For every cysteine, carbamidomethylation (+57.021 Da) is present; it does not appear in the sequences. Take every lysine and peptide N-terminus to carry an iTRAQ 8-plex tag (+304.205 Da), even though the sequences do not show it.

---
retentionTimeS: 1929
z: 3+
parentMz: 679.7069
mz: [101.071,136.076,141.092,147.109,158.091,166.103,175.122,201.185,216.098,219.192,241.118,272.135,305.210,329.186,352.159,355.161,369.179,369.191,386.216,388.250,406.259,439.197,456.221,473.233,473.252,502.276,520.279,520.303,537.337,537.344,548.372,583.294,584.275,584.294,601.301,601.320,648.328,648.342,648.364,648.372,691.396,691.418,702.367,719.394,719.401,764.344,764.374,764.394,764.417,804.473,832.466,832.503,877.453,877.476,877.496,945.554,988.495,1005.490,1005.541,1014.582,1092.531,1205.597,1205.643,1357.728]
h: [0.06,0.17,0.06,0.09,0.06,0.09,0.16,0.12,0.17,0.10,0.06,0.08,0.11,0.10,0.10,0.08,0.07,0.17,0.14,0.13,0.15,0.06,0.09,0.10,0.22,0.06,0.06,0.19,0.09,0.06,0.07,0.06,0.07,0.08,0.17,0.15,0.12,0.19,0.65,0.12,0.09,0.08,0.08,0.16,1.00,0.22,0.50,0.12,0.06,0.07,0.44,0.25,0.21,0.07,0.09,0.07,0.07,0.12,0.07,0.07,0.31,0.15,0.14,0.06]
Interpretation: TNQAILSQLYQSPNR
Probability correct: 0.99
Modifications: only the fixed ones
Chemical formula: C81[13C]7H145N26[15N]O28
Calculated mass: 2036.0958 Da
Cleavages seen: 12 of 14
Organism: Felis catus
Fragment matches: imm(Q) at 101.071; imm(Y) at 136.076; y1-NH3 at 158.091; y1 at 175.122; internal SQ at 216.098; y2-NH3 at 272.135; y3-NH3 at 369.191; y3 at 386.216; b1 at 406.259; y4-NH3 at 456.221; y4 at 473.252; b2 at 520.303; y5-H2O at 583.294; y5-NH3 at 584.275; y5 at 601.301; b3 at 648.364; b4-NH3 at 702.367; b4 at 719.401; y6 at 764.374; y7 at 877.453; b6 at 945.554; y8-NH3 at 988.495; b7-H2O at 1014.582; y9 at 1092.531; y10 at 1205.643

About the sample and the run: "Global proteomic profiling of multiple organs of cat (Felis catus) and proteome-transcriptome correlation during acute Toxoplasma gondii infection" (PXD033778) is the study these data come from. Sample from Felis catus. Tissue lysed in urea/thiourea, trypsin digestion, 8-plex iTRAQ labelling, SCX into 20 fractions, nanoLC on C18, TripleTOF 5600 data-dependent acquisition. Recorded for this sample: time: 7 days post-infection. Proteins were cut into peptides with trypsin. Tandem mass spectra were obtained on TripleTOF 5600.